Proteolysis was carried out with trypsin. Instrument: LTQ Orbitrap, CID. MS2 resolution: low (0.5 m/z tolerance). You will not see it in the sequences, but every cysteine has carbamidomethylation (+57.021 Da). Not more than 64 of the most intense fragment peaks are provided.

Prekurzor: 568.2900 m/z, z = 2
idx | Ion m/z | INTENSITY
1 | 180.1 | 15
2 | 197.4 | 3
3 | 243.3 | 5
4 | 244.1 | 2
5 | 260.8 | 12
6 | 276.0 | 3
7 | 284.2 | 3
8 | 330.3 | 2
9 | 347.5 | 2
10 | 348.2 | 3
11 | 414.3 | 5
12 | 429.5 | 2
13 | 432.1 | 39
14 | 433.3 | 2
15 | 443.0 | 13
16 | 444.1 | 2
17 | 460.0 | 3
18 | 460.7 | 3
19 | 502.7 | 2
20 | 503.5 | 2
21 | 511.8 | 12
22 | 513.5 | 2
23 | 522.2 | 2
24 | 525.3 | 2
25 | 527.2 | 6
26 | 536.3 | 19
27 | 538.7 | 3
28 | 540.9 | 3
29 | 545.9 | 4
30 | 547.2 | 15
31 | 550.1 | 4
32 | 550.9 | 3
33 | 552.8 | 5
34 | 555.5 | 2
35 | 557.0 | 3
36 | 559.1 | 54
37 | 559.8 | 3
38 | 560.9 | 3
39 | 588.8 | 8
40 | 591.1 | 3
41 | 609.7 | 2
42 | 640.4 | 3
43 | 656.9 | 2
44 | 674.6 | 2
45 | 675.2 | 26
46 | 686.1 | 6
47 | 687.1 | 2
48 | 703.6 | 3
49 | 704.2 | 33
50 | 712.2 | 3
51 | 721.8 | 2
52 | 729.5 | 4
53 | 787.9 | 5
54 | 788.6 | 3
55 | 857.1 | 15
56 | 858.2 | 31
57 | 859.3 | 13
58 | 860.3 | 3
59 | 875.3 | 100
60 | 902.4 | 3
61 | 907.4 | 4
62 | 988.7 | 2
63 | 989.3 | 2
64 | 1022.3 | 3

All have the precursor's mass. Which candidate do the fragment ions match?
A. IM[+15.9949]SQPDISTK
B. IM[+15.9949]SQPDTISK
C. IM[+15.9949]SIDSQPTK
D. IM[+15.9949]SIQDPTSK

D - IM[+15.9949]SIQDPTSK.

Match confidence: secure, 99%
Peak assignments: [(875.3, "y8"), (559.1, "p-H2O(2+)"), (432.1, "y4"), (704.2, "b6"), (675.2, "y6"), (547.2, "y5"), (443.0, "b4-H2O"), (511.8, "y9(2+)"), (686.1, "b6-H2O"), (902.4, "b8"), (1022.3, "y9"), (989.3, "b9"), (433.3, "y4 M+1")]